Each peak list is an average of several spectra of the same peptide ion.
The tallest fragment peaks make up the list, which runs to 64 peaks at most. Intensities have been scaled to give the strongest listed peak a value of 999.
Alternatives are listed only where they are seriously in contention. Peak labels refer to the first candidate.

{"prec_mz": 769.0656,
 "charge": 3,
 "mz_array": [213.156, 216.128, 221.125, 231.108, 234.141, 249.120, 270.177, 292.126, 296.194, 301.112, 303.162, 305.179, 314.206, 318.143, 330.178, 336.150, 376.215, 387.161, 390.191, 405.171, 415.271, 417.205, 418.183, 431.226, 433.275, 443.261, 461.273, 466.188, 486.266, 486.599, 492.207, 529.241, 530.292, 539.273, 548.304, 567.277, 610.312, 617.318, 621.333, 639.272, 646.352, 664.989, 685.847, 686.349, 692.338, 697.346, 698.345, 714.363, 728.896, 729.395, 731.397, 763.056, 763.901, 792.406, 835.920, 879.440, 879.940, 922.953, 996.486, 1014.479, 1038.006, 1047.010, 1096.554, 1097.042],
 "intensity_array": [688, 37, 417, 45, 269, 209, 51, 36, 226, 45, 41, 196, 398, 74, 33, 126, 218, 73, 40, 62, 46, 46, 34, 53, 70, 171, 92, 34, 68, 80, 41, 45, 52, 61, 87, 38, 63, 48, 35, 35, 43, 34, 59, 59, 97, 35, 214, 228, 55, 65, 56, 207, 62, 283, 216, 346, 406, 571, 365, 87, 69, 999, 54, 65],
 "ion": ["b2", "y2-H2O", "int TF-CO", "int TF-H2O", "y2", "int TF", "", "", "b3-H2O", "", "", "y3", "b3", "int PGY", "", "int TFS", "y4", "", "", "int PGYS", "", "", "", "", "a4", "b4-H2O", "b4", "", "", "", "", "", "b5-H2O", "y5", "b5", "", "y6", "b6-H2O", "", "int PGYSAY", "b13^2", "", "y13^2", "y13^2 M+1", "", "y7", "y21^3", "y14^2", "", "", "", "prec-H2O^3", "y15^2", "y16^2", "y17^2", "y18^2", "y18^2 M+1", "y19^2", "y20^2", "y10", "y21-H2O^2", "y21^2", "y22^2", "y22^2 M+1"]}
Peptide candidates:
#1 IVTFSSSGVGSLRPGYSAYAASK 99%
PTMs: none; Formula: C103H161N27O33; Calculated mass: 2304.1750 Da; Residues the ladder does not order: S11-R13, P14-Y16, S22-K23

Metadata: The analysed material came from Zea mays. Note that fragmentation was by CID.